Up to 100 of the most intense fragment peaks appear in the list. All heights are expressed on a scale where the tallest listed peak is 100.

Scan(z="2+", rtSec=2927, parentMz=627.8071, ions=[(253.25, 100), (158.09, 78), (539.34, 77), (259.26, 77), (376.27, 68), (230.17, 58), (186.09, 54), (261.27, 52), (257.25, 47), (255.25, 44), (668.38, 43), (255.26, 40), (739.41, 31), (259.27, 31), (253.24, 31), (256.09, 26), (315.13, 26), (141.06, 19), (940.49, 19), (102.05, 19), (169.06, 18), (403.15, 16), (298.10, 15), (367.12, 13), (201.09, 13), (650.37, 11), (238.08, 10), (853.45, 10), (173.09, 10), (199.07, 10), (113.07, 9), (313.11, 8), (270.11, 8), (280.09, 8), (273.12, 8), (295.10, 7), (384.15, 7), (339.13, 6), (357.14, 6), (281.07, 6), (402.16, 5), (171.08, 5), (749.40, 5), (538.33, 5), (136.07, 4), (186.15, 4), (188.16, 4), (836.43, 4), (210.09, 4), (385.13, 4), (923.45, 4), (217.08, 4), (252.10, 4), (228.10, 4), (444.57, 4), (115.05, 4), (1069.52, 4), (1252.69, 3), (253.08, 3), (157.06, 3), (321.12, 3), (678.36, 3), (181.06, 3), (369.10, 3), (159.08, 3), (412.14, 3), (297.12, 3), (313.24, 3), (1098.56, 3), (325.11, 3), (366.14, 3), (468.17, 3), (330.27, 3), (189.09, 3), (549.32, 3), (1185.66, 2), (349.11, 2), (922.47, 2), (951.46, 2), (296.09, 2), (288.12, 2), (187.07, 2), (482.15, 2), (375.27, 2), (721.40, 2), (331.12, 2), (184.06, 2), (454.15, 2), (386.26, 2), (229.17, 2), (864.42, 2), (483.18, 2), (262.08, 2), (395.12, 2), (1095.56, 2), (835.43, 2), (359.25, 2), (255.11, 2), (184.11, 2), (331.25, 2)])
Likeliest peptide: NAESNAEYK(tmt) (firm, 99%)
Theoretical neutral mass: 1253.6091 Da | Mass error: -7.5 ppm | Intensity explained: 46% | Backbone bonds with an ion: 7 of 8 | Protein match: Large ribosomal subunit protein uL22 (MGAL_10B051120, A0A8B6EA63) | Taxon: Mytilus galloprovincialis
Annotated peaks: Imm-E (102.05), Imm-Y (136.07), a2 (158.09), b2-NH3 (169.06), b2 (186.09), tag ion (230.17), int. SNA-H2O (255.11), int. AES-H2O (270.11), int. SNA (273.12), int. AES (288.12), b3-H2O (297.12), b3-NH3 (298.10), int. ESN-H2O (313.11), b3 (315.13), int. ESN (331.12), y1-NH3 (359.25), y1 (376.27), b4-H2O (384.15), b4-NH3 (385.13), b4 (402.16), y2 (539.34), y3-H2O (650.37), y3 (668.38), y4-H2O (721.40), y4 (739.41), y5-NH3 (836.43), y5 (853.45), y6-H2O (922.47), y6-NH3 (923.45), y6 (940.49), y7 (1069.52)

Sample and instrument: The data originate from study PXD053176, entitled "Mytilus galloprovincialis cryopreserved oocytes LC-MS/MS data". The sample was sourced from Mytilus galloprovincialis. Sample details: material: oocytes; multiplexed conditions: seawater control, DMSO 1.5 M, ethylene glycol 1.5 M, each cryoprotectant with flash freezing or monitored slow freezing; fraction: 1. For digestion, trypsin was used. Mass spectrometer: LTQ Orbitrap Elite.